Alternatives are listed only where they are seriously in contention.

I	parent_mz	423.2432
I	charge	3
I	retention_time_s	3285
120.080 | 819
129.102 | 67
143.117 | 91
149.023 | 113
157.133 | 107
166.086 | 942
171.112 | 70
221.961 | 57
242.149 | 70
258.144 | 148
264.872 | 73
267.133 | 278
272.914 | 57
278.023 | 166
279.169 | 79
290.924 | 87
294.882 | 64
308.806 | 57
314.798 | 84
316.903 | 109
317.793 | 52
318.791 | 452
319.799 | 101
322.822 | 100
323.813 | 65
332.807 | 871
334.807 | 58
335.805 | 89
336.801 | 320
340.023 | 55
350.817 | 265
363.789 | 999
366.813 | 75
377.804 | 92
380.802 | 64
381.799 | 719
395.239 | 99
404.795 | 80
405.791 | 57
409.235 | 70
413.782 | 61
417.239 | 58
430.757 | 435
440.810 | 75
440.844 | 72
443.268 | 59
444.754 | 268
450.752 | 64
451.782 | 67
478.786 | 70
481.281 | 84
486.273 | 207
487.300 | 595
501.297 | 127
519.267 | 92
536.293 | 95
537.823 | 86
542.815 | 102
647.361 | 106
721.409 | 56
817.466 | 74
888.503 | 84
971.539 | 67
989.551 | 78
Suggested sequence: GRFGTKGLAITF
Certainty: confident
Molecular formula: C59H94N16O15
Calculated mass: 1266.7085 Da
Error: -0.5 ppm
Explained intensity: 27%
Backbone bonds with an ion: 6 of 11
Order not shown by the fragments: G1-T5, G7-L8
Identified fragments: 120.080 = F immonium, 166.086 = y1, 242.149 = internal-GLA, 267.133 = y2, 409.235 = b8++, 417.239 = parent-H2O+++, 444.754 = b9++, 501.297 = b10++, 519.267 = b5, 542.815 = b11-H2O++, 647.361 = b6, 817.466 = b8, 888.503 = b9

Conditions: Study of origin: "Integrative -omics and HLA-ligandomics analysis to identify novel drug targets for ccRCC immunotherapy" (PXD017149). Derived from Homo sapiens. The sample: material: tumor tissue; clinical group: clear cell renal cell carcinoma; extract: HLA class I peptides (W6/32 immunoprecipitation). The workflow contained no protease digestion step. Instrument: LTQ Orbitrap; fragmentation: HCD.